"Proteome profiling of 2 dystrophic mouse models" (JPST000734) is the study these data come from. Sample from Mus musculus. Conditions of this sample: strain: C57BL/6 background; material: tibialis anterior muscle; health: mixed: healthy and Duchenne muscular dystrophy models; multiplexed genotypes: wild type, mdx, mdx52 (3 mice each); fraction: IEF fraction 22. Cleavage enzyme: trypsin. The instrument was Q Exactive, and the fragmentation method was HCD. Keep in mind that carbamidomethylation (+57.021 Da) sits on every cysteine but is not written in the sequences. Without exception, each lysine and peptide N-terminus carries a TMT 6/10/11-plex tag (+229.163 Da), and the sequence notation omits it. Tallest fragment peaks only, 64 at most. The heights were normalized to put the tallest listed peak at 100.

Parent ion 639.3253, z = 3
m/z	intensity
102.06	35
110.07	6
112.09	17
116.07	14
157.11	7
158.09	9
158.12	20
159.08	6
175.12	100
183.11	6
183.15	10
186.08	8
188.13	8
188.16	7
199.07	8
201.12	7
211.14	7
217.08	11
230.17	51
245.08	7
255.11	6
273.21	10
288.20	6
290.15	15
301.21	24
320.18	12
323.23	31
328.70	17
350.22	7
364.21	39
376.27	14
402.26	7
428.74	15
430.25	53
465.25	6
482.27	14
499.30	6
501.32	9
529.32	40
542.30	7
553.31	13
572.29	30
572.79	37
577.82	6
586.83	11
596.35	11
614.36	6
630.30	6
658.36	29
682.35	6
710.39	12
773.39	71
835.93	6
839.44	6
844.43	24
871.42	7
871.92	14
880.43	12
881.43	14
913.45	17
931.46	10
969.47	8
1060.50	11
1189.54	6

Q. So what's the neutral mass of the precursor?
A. 1914.954 Da, found by subtracting 1.00728 from the m/z and multiplying the difference by 3.

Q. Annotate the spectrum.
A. 175.12: y_1; 290.15: y_2; 328.70: y_5(2+); 364.21: y_6(2+); 428.74: y_7(2+); 572.29: y_10(2+); 301.21: b_1; 430.25: b_2; 529.32: b_3; 658.36: b_4; 773.39: b_5; 844.43: b_6; 931.46: b_7; 1060.50: b_8; 1189.54: b_9; 871.42: b_14(2+); 157.11: y_1-H2O; 158.09: y_1-NH3; 542.30: y_4-NH3; 320.18: y_5-NH3(2+); 710.39: y_6-NH3; 839.44: y_7-NH3; 913.45: b_7-H2O; 273.21: a_1; 402.26: a_2; 501.32: a_3; 159.08: internal-AS; 183.15: internal-PL-CO; 199.07: internal-SE-H2O; 211.14: internal-PL; 217.08: internal-SE; 245.08: internal-ED; 482.27: internal-PLRD; 102.06: imm E; 112.09: imm R-NH3; 230.17: tag ion; 572.79: y_10(2+) 13C; 871.92: b_14(2+) 13C

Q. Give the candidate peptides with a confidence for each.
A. AEVEDASEEAPLRDR
Confidence: firm, 99%

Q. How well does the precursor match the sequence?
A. Calc. m/z 639.3235, error +2.9 ppm.